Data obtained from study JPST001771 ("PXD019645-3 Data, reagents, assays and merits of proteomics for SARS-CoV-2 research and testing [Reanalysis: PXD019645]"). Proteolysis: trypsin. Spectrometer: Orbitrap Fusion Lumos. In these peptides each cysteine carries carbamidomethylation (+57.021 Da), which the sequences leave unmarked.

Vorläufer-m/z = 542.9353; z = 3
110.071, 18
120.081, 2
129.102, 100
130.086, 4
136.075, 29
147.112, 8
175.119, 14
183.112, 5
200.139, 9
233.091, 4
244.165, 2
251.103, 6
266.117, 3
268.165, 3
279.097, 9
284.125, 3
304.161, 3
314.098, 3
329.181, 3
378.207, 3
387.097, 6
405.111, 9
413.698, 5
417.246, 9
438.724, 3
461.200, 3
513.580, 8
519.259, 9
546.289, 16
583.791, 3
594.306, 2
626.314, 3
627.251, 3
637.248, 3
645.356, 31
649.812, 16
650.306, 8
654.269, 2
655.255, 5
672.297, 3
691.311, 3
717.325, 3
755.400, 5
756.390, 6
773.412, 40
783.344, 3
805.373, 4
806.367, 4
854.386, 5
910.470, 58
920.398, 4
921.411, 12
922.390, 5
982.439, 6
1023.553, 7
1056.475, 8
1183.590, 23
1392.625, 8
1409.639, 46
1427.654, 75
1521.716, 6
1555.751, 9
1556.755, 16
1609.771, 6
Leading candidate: AKEDCIHQVELER (confidence 99%)
Share of listed intensity explained: 59%; Backbone bonds with an ion: 12 of 12; Order not shown by the fragments: none
What each peak is: 110.071 H immonium, 175.119 y1+, 183.112 b2-NH3+, 200.139 b2+, 304.161 y2+, 329.181 b3+, 378.207 y6-H2O++, 417.246 y3+, 519.259 y12+++, 546.289 y4+, 583.791 y9-NH3++, 645.356 y5+, 649.812 y10++, 717.325 b6+, 755.400 y6-H2O+, 756.390 y6-NH3+, 773.412 y6+, 854.386 b7+, 910.470 y7+, 982.439 b8+, 1023.553 y8+, 1183.590 y9+, 1409.639 y11-H2O+, 1427.654 y11+, 1555.751 y12+, 1556.755 y12+ iso1